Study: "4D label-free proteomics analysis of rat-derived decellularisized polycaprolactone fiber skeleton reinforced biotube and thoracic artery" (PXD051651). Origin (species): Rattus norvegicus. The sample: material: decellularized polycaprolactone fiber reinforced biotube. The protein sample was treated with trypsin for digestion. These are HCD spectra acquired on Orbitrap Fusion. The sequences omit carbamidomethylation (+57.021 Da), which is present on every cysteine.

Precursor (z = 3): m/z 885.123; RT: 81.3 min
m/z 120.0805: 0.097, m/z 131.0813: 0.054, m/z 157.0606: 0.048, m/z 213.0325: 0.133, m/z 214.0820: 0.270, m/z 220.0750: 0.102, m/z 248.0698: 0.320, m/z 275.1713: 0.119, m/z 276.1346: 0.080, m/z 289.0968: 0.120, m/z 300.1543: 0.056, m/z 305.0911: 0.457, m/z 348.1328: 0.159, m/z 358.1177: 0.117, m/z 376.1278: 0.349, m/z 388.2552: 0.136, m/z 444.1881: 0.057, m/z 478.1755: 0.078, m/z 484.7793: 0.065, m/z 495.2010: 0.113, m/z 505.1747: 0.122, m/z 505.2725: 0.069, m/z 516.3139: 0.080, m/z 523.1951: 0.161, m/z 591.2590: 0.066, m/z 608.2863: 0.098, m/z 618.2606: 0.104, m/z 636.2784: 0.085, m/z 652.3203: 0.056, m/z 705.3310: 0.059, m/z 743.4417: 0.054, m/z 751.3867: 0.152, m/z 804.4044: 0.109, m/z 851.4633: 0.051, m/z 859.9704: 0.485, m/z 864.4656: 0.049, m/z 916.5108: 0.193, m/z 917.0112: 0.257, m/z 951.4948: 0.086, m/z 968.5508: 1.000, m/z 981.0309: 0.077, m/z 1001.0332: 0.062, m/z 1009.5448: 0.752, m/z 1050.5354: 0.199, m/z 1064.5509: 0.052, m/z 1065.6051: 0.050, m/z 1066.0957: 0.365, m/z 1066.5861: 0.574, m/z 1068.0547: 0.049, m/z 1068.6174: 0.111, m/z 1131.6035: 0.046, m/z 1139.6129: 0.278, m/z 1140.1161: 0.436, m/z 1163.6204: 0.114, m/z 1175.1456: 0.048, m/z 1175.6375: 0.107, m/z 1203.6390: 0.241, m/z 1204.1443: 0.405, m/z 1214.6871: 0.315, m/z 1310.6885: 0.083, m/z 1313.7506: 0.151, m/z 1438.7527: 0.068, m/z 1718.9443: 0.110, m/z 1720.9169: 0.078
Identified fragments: 275.1713 y3 +GAK, 388.2552 y4 +L, 516.3139 y5 +Q, 743.4417 y7 +NL, 968.5508 y9 +PQ, 484.7793 y9++, 1214.6871 y11 +FV, 1313.7506 y12 +V, 1718.9443 y16, 859.9704 y16++, 916.5108 y17++ +L, 981.0309 y18++ +E, 1009.5448 y19++ +G, 1139.6129 y21++ +FL, 1175.1456 y22++ +A, 1203.6390 y23++ +G, 248.0698 b2 +SC, 305.0911 b3 +G, 376.1278 b4 +A, 523.1951 b5 +F, 636.2784 b6 +L, 851.4633 y16-NH3++, 1001.0332 y19-NH3++, 358.1177 b4-H2O, 220.0750 a2, 348.1328 a4, 495.2010 a5, 608.2863 a6, 276.1346 internal-GAF, 289.0968 internal-CGA, 300.1543 internal-LGE, 652.3203 internal-PNGHVF, 120.0805 immonium F, 917.0112 y17++ M+1, 1140.1161 y21++ M+1, 1175.6375 y22++ M+1, 1204.1443 y23++ M+1
Possible peptides:
1) SCGAFLGELPNGHVFVPQNLQLGAK (prob. 0.99)
Modifications: only the fixed ones
Formula: C119H185N33O34S
Theoretical neutral mass: 2652.3482 Da
Intensity explained: 71%
Backbone bonds with an ion: 15 of 24
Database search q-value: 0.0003